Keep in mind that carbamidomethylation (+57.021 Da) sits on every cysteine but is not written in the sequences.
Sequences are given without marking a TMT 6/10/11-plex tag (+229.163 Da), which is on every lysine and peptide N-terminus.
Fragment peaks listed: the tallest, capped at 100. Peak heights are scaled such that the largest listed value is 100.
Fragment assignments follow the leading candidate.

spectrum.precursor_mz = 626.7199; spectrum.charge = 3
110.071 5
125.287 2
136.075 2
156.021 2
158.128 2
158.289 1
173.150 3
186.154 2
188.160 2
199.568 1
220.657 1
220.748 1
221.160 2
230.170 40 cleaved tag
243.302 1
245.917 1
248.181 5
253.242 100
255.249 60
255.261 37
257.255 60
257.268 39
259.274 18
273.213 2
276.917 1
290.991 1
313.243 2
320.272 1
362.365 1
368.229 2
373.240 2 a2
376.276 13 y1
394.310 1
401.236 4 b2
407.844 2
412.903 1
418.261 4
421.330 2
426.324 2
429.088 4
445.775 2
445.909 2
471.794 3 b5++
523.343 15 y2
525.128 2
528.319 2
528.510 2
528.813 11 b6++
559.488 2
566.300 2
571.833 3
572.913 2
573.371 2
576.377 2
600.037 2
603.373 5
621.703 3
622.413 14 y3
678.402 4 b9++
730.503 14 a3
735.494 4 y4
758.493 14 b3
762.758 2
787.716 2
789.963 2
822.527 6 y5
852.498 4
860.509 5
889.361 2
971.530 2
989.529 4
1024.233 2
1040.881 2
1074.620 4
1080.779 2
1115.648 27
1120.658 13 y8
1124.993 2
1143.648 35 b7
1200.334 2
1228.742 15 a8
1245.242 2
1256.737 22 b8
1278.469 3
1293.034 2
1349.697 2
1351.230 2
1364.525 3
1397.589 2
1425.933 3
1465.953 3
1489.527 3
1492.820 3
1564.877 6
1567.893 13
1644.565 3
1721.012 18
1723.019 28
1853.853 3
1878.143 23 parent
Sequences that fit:
1) GNKPSNSIVFK | 0.99
Modifications: only the fixed ones
Precursor error: +1.9 ppm
Intensity explained: 31%
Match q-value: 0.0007
From protein: Glucose-6-phosphate isomerase (A0A3Q2G2P3)
Location: 469-479
Species: Cyprinodon variegatus
Measured neutral mass: 1877.138 Da
Stretches of unproven order: G1-N2, P4-S5

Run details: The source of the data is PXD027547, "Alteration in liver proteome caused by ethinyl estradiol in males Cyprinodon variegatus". Sample from Cyprinodon variegatus. Experimental condition: run type: fraction series; material: liver; sex: male; TMT mix: 5 ethinyl estradiol 100 ng/L pools and 5 solvent control (DMSO) pools; time: 7 days exposure. Proteins were digested with trypsin. Source instrument: LTQ Orbitrap Elite.